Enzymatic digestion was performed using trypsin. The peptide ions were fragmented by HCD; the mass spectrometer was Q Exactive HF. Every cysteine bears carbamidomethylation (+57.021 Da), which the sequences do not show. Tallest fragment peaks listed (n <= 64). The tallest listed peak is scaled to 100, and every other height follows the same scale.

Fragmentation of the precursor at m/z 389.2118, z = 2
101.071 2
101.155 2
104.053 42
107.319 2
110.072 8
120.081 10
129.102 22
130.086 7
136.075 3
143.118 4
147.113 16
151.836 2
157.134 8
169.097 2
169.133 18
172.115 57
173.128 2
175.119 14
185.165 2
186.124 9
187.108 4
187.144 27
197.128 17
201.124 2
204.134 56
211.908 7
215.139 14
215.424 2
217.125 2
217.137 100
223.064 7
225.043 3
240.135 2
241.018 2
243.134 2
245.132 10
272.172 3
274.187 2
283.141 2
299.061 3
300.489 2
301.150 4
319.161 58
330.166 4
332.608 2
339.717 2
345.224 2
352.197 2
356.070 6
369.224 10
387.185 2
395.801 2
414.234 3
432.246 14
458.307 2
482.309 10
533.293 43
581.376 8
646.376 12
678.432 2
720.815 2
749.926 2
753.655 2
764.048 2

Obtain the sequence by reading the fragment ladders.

The uncharged mass of the precursor at m/z 389.2118 (2+) is 776.409 Da.

y series, read from the C-terminus, starting from water plus a proton (19.018):
y1 147.113: +128.095 = K
y2 204.134: +57.021 = G
y3 319.161: +115.027 = D
y4 432.246: +113.085 = L/I
y5 533.293: +101.047 = T
y6 646.376: +113.083 = L/I
Last y ion to whole peptide (MH+): 131.04 = M

matched_peptide = MITIDGK; calculated_mass = 776.410 Da. Note that the steps do not separate L from I.

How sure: confident, 99%
Fragment assignments:
104.053 immonium M
129.102 y1-H2O
130.086 y1-NH3
147.113 y1
186.124 y2-H2O
187.108 y2-NH3
187.144 int(IT-CO)
197.128 int(IT-H2O)
204.134 y2
215.139 int(IT)
217.137 a2
245.132 b2
301.150 y3-H2O
319.161 y3
330.166 int(TID)
387.185 int(TIDG)
414.234 y4-H2O
432.246 y4
533.293 y5
646.376 y6